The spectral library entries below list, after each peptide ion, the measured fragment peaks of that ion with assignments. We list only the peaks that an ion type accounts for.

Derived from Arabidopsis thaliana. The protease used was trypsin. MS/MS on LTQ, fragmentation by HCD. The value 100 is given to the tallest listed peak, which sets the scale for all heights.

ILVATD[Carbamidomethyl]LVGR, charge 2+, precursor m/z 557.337
143.118 15 [VA-CO internal], 158.092 4 [y1-NH3], 171.112 7 [VA internal],
175.119 24 [y1], 185.164 10 [LV-CO internal], 199.180 67 [a2],
213.160 6 [LV internal], 227.175 59 [b2], 232.139 6 [y2],
270.180 4 [LVG internal], 284.196 3 [LVA internal], 326.242 5 [b3],
331.208 5 [y3], 385.205 3 [D[Carbamidomethyl]LV internal], 385.710 7 [y7-H2O++],
435.241 3 [y8-H2O++], 444.291 5 [y4], 616.343 10 [y5],
717.386 34 [y6], 770.412 5 [y7-H2O], 788.424 71 [y7],
869.475 5 [y8-H2O], 887.492 100 [y8], 1000.578 14 [y9]
Reliability: fairly confident, 90%